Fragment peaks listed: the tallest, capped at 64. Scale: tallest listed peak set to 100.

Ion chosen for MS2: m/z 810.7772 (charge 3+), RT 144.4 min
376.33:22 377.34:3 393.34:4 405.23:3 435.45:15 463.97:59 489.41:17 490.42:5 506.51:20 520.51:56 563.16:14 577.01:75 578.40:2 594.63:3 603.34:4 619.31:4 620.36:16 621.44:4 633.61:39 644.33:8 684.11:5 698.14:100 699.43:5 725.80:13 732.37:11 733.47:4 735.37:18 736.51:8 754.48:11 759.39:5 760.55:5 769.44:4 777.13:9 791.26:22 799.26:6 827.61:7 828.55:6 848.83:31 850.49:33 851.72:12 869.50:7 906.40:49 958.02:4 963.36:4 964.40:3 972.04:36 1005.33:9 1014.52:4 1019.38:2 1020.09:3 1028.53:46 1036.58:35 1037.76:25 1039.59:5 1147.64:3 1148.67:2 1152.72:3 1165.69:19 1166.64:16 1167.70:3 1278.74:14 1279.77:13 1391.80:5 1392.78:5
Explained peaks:
mz,ion
698.14,b10++
577.01,b8++
463.97,b6++
520.51,b7++
906.40,b13++
633.61,b9++
1036.58,y6
850.49,y5
848.83,b12++
1037.76,y6 iso1
791.26,b11++
376.33,y1
1165.69,y7
735.37,y4
489.41,y2
620.36,y3
1166.64,y7 iso1
435.45,b5++
1278.74,y8
1279.77,y8 iso1
732.37,b4
736.51,y4 iso1
869.50,b5
1391.80,y9
1039.59,b7
1392.78,y9 iso1
621.44,y3 iso1
393.34,b1
733.47,b4 iso1
377.34,y1 iso1
1147.64,y7-H2O
1152.72,b8
Suggested sequence: [+229.1629]-YPIEHGIILEWDDMLK[+229.1629]
P(correct): 99%
Modified residues: a TMT 6/10/11-plex tag on the N-terminus and a TMT 6/10/11-plex tag on K16; Elemental formula: C108[13C]8H178N22[15N]2O30S; Calculated monoisotopic mass: 2429.3070 Da; Precursor mass error: +1.1 ppm; Intensity explained: 73%; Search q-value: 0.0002; Protein match: Actin 2 (PAPYR_5869, A0ABQ8UGT6); Location: 156-171; Protein's organism: Paratrimastix pyriformis; Residues whose order the peaks leave open: P2-E4

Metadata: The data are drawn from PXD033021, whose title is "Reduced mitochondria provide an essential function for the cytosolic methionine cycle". Species: Paratrimastix pyriformis. Sample conditions: material: cells; tmt channels: differential centrifugation subcellular fractions (LOPIT). Proteins were cut into peptides with trypsin. Peptides were fragmented with CID and the spectra were recorded on Orbitrap Fusion. Expect fragment mass errors of up to 0.5 m/z.